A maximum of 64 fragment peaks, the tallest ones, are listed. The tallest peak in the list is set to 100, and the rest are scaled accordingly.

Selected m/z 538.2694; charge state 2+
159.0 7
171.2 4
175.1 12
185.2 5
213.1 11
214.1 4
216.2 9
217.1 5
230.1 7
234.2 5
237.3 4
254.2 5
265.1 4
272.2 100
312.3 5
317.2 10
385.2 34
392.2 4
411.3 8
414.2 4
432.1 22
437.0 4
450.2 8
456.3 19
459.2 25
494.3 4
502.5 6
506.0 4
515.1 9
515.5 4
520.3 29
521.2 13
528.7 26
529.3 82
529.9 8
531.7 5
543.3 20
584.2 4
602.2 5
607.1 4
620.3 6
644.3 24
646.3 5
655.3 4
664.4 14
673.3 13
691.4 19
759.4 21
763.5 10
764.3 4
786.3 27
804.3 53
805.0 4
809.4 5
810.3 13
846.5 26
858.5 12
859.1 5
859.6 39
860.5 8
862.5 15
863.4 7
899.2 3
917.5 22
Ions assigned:
| m/z | ion |
|---|---|
| 159.0 | b2+ |
| 175.1 | y1+ |
| 213.1 | b3-NH3+ |
| 230.1 | b3+ |
| 254.2 | y2-H2O+ |
| 272.2 | y2+ |
| 317.2 | b4+ |
| 385.2 | y3+ |
| 414.2 | b5-H2O+ |
| 432.1 | b5+ |
| 456.3 | y4+ |
| 459.2 | y9++ |
| 515.1 | b6-H2O+ |
| 529.3 | parent-H2O++ |
| 543.3 | y5+ |
| 602.2 | b7-H2O+ |
| 620.3 | b7+ |
| 644.3 | y6+ |
| 673.3 | b8-H2O+ |
| 691.4 | b8+ |
| 759.4 | y7+ |
| 786.3 | b9-H2O+ |
| 804.3 | b9+ |
| 846.5 | y8+ |
| 917.5 | y9+ |
Suggested sequence: SAASDTSALPR
Assignment confidence: very strong
PTMs: none
Elemental formula: C43H74N14O18
Monoisotopic mass: 1074.5306 Da
Share of listed intensity explained: 64%
Cleavages seen: 9 of 10
Protein match: Tyrosine--tRNA ligase (AB1Y20_001405, A0AB34K7N4)
Residues: 390-400
Order not shown by the fragments: S1-A2

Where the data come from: Sample species: Prymnesium parvum. The sample: strain: 12B1; material: lyophilized cell pellet; extract: tryptic peptides (urea/SDS lysate). Digested with trypsin. For these measurements the instrument was Orbitrap Fusion and fragmentation was done by CID. Fragment masses are of low resolution, good to about 0.5 m/z.